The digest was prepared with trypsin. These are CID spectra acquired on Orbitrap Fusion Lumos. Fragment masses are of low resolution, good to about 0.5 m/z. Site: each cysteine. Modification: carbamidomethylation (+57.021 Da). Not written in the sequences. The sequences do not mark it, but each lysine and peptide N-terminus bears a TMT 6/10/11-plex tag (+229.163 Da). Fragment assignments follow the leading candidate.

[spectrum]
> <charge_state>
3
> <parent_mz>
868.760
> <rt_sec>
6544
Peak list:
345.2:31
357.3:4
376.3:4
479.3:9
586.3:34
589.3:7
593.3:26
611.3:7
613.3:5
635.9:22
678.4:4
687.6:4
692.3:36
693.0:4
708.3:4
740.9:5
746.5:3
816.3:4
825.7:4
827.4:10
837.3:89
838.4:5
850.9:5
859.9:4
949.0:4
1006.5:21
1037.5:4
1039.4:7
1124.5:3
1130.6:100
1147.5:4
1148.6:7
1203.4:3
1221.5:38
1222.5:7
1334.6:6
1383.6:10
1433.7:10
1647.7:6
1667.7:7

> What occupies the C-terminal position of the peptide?
Arginine (R)

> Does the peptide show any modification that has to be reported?
No, none.

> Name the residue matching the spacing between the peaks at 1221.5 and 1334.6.
Peak-to-peak difference 113.1; matches leucine or isoleucine (L/I), residue mass 113.1.

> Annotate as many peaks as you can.
y5 at 593.3, y7 +ED at 837.3, y9 +TV at 1037.5, y10 +S at 1124.5, y11 +P at 1221.5, y11^2 at 611.3, y12 +L at 1334.6, y13 +V at 1433.7, y15 +VD at 1647.7, y20^2 at 1130.6, b1 +D at 345.2, b4^2 +PRD at 357.3, b6^2 +ED at 479.3, b8^2 +VD at 586.3, b9^2 +V at 635.9, b10 +L at 1383.6, b10^2 at 692.3, b11^2 +P at 740.9, b15^2 at 949.0, b16^2 +D at 1006.5, y11-H2O at 1203.4, b7-NH3 at 1039.4, y7 iso1 at 838.4, y11 iso1 at 1222.5

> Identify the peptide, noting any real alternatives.
DPRDEDVDVLPSTVEDSPFSR
Certainty: almost certain
Other contenders: nothing close

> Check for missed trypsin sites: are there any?
1 in total, after R3.

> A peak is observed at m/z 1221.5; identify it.
m/z 1221.5: y11, the last 11 residues (PSTVEDSPFSR), charge 1+.